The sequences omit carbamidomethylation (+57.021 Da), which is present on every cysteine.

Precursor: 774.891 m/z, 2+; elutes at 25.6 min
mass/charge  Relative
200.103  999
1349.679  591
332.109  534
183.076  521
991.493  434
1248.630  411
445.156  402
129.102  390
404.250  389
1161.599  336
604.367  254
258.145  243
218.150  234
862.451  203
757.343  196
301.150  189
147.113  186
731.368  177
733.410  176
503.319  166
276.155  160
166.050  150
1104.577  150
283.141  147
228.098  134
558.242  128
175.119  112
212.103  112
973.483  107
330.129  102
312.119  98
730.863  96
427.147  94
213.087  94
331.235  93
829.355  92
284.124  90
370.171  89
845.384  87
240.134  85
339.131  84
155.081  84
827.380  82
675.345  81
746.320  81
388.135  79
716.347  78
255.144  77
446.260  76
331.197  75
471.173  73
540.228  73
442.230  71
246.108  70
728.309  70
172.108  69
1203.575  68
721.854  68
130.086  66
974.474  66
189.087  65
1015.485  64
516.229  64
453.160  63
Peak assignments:
- y1 +K, 147.113
- y2 +E, 276.155
- y3 +K, 404.250
- y4 +V, 503.319
- y5 +T, 604.367
- y6 +E, 733.410
- y7 +E, 862.451
- y8 +E, 991.493
- y9 +I, 1104.577
- y10 +G, 1161.599
- y11 +S, 1248.630
- y12 +T, 1349.679
- y12^2+, 675.345
- b2 +AQ, 200.103
- b3 +T, 301.150
- y1-H2O, 129.102
- y1-NH3, 130.086
- y2-H2O, 258.145
- y8-H2O, 973.483
- y8-NH3, 974.474
- y13-NH3^2+, 730.863
- b2-NH3, 183.076
- b3-H2O, 283.141
- b3-NH3, 284.124
- b4-H2O, 370.171
- a2, 172.108
- internal-TS, 189.087
- internal-TSG-H2O, 228.098
- internal-TSG, 246.108
- internal-EEE, 388.135
Ranking: {"AQTSGIEEETVKEK": "high, 99%"}
Mods: none | Molecular formula: C64H109N17O27 | Explained intensity: 63% | Bonds covered: 12 of 13 | Protein: Protein AF-10 (MLLT10, P55197) | Position in protein: 453-466 | Organism: Homo sapiens | Observed mass: 1547.767 Da

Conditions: The specimen is from Homo sapiens. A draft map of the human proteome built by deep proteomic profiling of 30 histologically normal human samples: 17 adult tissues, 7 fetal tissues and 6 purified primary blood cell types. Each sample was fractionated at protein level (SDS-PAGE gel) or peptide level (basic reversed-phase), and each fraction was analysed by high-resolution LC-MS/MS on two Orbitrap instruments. The sample: clinical group: histologically normal; time: adult; material: testis; extract: basic reversed-phase peptide fractionation; method: basic reversed-phase fractionation, LTQ Orbitrap Elite; fraction: 09. The peptides come from proteins digested with trypsin. Precursor fragmentation: HCD.